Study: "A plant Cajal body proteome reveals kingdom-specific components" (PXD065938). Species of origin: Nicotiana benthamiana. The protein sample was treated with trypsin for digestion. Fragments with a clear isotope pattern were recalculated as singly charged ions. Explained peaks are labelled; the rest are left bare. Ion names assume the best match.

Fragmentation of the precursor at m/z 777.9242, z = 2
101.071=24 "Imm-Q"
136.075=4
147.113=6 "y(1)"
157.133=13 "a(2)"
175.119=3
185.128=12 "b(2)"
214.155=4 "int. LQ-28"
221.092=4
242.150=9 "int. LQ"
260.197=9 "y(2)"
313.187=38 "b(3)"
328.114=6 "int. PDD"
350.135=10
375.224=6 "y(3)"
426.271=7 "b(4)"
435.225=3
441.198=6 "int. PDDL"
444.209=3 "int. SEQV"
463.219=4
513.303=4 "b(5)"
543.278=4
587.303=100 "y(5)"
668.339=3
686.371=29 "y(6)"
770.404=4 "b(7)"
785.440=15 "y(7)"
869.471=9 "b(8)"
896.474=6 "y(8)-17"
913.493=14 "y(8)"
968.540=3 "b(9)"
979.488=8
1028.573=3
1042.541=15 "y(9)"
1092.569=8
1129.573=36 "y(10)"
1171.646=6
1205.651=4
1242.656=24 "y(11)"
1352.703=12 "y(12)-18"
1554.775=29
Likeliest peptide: ALQLSEQVVPDDLK
P(correct): 0.99
Other contenders: nothing close
Modifications: none | Mass error: +2.4 ppm | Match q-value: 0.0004 | Observed mass: 1553.834 Da